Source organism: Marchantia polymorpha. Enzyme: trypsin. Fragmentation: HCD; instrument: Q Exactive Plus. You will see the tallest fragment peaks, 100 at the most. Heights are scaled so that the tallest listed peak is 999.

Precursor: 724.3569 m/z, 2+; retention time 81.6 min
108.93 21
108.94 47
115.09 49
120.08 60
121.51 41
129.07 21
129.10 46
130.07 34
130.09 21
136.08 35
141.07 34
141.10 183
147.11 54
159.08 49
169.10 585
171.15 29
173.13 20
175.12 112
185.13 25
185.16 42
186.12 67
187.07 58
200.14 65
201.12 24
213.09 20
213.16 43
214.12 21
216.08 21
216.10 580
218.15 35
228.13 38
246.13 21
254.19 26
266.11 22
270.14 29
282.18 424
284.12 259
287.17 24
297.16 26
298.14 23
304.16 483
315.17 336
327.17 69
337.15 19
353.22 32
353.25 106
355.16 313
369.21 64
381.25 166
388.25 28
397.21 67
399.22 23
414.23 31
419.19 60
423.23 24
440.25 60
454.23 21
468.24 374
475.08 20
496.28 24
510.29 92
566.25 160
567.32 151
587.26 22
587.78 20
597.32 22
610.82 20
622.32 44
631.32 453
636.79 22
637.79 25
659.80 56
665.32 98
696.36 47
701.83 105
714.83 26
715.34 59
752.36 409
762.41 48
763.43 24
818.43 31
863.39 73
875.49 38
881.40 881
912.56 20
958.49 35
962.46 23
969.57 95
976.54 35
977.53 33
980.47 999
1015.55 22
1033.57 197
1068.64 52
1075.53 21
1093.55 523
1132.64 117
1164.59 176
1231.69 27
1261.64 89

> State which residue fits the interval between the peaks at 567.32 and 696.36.
The distance between the peaks is 129.04, which fits the residue mass of glutamate (E), 129.04.

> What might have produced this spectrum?
ADPALVESVFDER
Posterior probability: 99%

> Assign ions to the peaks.
120.08	immonium F
141.10	int PA-CO
159.08	a2
169.10	int PA
175.12	y1
185.13	int AL
185.16	int LV-CO
187.07	b2
213.09	int DP
213.16	int LV
266.11	b3-H2O
282.18	int PAL
284.12	b3
304.16	y2
327.17	a4
337.15	b4-H2O
355.16	b4
381.25	int PALV
397.21	int DPAL
419.19	y3
440.25	a5
468.24	b5
510.29	int PALVE
566.25	y4
567.32	b6
622.32	y11-H2O++
631.32	y11++
665.32	y5
696.36	b7
752.36	y6
863.39	y7-H2O
881.40	y7
962.46	y8-H2O
980.47	y8
1075.53	y9-H2O
1093.55	y9
1164.59	y10
1261.64	y11

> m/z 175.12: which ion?
For m/z 175.12, the assignment is y1: the last residue (R), charge 1+.

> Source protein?
Uncharacterized protein (AXG93_593s1060, A0A176WP85), residues 99 to 111.

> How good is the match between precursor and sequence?
The m/z should be 724.3568 in theory, so the error is +0.1 ppm.

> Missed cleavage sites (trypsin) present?
There are none.